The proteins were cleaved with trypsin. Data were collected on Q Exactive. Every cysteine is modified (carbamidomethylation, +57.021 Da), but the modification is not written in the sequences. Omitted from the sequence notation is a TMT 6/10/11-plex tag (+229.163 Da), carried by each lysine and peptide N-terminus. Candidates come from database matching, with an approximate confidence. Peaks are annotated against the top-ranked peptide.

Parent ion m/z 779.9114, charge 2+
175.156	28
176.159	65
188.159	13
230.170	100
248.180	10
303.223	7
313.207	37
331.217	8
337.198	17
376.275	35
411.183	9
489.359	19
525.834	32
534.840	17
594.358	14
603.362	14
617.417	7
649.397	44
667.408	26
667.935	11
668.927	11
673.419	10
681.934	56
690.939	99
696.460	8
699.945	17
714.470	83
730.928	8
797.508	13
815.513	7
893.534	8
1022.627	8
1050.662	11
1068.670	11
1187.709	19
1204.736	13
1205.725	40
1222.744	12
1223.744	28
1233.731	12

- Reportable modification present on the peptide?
  Yes. Present: phosphorylation on T1 and phosphorylation on T4.

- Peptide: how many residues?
  8 amino acid residues.

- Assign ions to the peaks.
  230.17 (cleaved tag), 376.28 (y1), 411.18 (b1), 489.36 (y2), 525.83 (y7-98^2+), 617.42 (y3), 696.46 (y4-18), 714.47 (y4), 730.93 (precursor-98^2+), 797.51 (y5-98), 1050.66 (y7-98)

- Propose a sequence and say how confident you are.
  T[Phospho]PRT[Phospho]PQLK, secure, 99%

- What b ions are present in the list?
  b1.

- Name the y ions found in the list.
  y1, y2, y3 and y4.